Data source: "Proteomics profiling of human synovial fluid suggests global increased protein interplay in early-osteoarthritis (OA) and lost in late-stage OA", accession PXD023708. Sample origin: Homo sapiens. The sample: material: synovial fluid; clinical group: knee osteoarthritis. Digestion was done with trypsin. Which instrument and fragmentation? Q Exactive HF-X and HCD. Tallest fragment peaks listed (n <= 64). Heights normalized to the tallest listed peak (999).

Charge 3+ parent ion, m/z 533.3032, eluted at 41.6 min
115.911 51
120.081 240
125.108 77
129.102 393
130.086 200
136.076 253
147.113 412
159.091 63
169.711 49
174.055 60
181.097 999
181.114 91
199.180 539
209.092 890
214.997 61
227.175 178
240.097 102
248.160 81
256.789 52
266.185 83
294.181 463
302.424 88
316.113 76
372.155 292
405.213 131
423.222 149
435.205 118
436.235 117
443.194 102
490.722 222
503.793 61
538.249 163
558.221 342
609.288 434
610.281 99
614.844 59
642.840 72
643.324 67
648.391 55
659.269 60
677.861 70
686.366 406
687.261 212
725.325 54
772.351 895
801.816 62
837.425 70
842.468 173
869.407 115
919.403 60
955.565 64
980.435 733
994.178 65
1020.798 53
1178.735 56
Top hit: LLSGGNTLH[Carbamidomethyl]LVSTTK (0.75)
Fragment ions:
115.911 51 unassigned
120.081 240 unassigned
125.108 77 unassigned
129.102 393 y_1-H2O
130.086 200 y_1-NH3
136.076 253 unassigned
147.113 412 y_1
159.091 63 unassigned
169.711 49 unassigned
174.055 60 unassigned
181.097 999 unassigned
181.114 91 unassigned
199.180 539 a_2
209.092 890 unassigned
214.997 61 unassigned
227.175 178 b_2
240.097 102 unassigned
248.160 81 y_2
256.789 52 unassigned
266.185 83 unassigned
294.181 463 unassigned
302.424 88 unassigned
316.113 76 unassigned
372.155 292 unassigned
405.213 131 unassigned
423.222 149 unassigned
435.205 118 unassigned
436.235 117 y_4
443.194 102 unassigned
490.722 222 unassigned
503.793 61 unassigned
538.249 163 unassigned
558.221 342 unassigned
609.288 434 unassigned
610.281 99 unassigned
614.844 59 unassigned
642.840 72 y_12^2+
643.324 67 unassigned
648.391 55 y_6
659.269 60 unassigned
677.861 70 y_13-NH3^2+
686.366 406 y_13^2+
687.261 212 unassigned
725.325 54 unassigned
772.351 895 unassigned
801.816 62 unassigned
837.425 70 unassigned
842.468 173 y_7
869.407 115 unassigned
919.403 60 unassigned
955.565 64 y_8
980.435 733 unassigned
994.178 65 unassigned
1020.798 53 unassigned
1178.735 56 unassigned